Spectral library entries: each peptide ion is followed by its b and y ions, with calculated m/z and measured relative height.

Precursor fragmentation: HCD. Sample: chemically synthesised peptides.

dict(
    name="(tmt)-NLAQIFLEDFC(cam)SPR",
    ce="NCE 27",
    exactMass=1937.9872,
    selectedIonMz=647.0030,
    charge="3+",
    ms2=[
    (175.119,0.04,"y1"),
    (272.172,0.12,"y2"),
    (359.204,0.23,"y3"),
    (455.690,0.03,"y7++"),
    (457.297,0.07,"b2"),
    (512.232,0.07,"y8++"),
    (519.234,0.22,"y4"),
    (528.334,0.16,"b3"),
    (585.766,0.06,"y9++"),
    (656.393,0.98,"b4"),
    (666.303,0.30,"y5"),
    (769.477,1.00,"b5"),
    (781.330,0.58,"y6"),
    (910.372,0.95,"y7"),
    (916.545,0.50,"b6"),
    (1023.456,0.63,"y8"),
    (1029.629,0.09,"b7"),
    (1170.525,0.33,"y9"),
    (1273.699,0.06,"b9"),
    (1283.609,0.06,"y10")
]
)

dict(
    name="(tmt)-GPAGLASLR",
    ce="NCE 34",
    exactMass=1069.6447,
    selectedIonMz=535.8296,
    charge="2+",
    ms2=[
    (175.119,1.00,"y1"),
    (287.192,0.39,"b1"),
    (288.203,0.10,"y2"),
    (375.235,0.06,"y3"),
    (384.244,0.03,"b2"),
    (392.737,0.03,"y8++"),
    (446.272,0.08,"y4"),
    (455.282,0.12,"b3"),
    (512.303,0.75,"b4"),
    (559.356,0.03,"y5"),
    (616.378,0.13,"y6"),
    (625.387,0.71,"b5"),
    (687.415,0.08,"y7"),
    (696.424,0.51,"b6"),
    (783.456,0.59,"b7"),
    (784.468,0.55,"y8")
]
)

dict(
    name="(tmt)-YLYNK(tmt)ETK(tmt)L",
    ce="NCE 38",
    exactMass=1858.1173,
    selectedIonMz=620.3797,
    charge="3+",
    ms2=[
    (393.234,1.00,"b1"),
    (489.360,0.27,"y2"),
    (506.318,0.64,"b2"),
    (538.858,0.21,"y5++"),
    (570.845,0.23,"b5++"),
    (590.407,0.53,"y3"),
    (595.879,0.37,"y6++"),
    (635.366,0.49,"b6++"),
    (669.381,0.28,"b3"),
    (677.411,0.73,"y7++"),
    (685.890,0.17,"b7++"),
    (719.450,0.26,"y4"),
    (733.953,0.81,"y8++"),
    (783.424,0.15,"b4"),
    (1190.751,0.05,"y6")
]
)

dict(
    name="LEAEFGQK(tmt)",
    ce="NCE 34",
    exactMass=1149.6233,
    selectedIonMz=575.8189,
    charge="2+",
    ms2=[
    (243.134,0.58,"b2"),
    (314.171,0.26,"b3"),
    (354.716,0.11,"y4++"),
    (376.276,0.42,"y1"),
    (419.237,0.01,"y5++"),
    (443.214,0.10,"b4"),
    (454.756,0.02,"y6++"),
    (504.334,0.21,"y2"),
    (561.356,1.00,"y3"),
    (590.282,0.01,"b5"),
    (708.424,0.69,"y4"),
    (837.467,0.18,"y5"),
    (908.504,0.23,"y6"),
    (1037.547,0.02,"y7")
]
)

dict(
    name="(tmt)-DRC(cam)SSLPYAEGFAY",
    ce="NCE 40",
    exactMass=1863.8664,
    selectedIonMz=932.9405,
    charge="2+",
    ms2=[
    (182.081,0.44,"y1"),
    (253.118,0.23,"y2"),
    (345.197,0.23,"b1"),
    (400.187,0.03,"y3"),
    (523.269,1.00,"b7++"),
    (604.800,0.83,"b8++"),
    (640.319,0.54,"b9++"),
    (704.840,0.41,"b10++"),
    (733.351,0.59,"b11++"),
    (748.361,0.04,"b4"),
    (806.885,0.05,"b12++"),
    (835.393,0.20,"b5"),
    (917.404,0.03,"y8"),
    (948.477,0.38,"b6"),
    (1045.530,0.02,"b7"),
    (1208.593,0.11,"b8"),
    (1279.630,0.05,"b9"),
    (1408.673,0.07,"b10"),
    (1465.694,0.07,"b11")
]
)